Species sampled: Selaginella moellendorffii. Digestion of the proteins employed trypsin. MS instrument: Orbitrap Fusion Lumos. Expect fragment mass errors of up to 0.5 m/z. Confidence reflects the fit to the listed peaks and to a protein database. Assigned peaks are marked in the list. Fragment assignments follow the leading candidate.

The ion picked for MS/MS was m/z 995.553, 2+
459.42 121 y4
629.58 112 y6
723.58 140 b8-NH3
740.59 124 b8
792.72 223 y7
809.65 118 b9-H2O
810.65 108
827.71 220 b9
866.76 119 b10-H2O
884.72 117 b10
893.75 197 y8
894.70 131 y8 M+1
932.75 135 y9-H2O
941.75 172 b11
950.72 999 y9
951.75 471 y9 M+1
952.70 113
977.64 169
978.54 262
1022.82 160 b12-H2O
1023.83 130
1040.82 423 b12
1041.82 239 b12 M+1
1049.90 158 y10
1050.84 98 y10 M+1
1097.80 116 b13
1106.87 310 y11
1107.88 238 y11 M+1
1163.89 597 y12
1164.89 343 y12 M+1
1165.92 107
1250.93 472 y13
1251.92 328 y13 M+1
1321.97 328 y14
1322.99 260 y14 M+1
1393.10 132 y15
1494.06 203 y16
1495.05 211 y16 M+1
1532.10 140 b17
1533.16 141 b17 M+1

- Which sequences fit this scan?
  GNVLITAASGGVGTYAVQLAK
Conf.: 0.99
Competing matches: none in contention

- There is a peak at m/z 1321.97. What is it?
  The peak at m/z 1321.97 belongs to y14, i.e. the last 14 residues (ASGGVGTYAVQLAK), charge 1+.

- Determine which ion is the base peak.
  That peak, m/z 950.72, is y9: the last 9 residues (GTYAVQLAK), charge 1+.

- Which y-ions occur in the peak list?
  y4, y6, y7, y8, y9, y10, y11, y12, y13, y14, y15 and y16.